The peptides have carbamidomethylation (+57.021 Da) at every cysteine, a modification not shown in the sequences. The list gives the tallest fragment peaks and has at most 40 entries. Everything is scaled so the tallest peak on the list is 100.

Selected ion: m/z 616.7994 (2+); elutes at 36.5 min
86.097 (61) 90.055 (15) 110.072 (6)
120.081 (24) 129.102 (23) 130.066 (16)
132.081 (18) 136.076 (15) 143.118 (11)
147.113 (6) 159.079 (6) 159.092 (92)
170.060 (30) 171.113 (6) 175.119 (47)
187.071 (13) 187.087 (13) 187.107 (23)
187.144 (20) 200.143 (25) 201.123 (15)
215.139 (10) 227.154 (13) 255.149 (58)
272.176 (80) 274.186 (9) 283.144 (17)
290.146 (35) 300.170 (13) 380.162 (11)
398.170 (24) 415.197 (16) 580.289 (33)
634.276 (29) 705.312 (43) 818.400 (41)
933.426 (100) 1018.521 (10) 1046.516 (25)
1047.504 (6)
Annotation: y1 +R (175.119), y2 +D (290.146), y5 +TQD (634.276), y6 +A (705.312), y7 +L (818.400), y8 +D (933.426), y9 +L (1046.516), b2 +WL (300.170), b3 +D (415.197), a2 (272.176), imm. L/I (86.097), imm. W (159.092)
Ranking:
- WLDLATQDDR [0.99]
Elemental formula: C53H81N15O19; Monoisotopic mass: 1231.5833 Da; Mass error: +0.8 ppm; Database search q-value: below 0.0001; Taxon: Myxococcus xanthus; Neutral mass: 1231.584 Da

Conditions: Source species: Myxococcus xanthus DK 1622. Experimental condition: strain: DK1622 derivative. Protease used: trypsin. These spectra were measured on Q Exactive.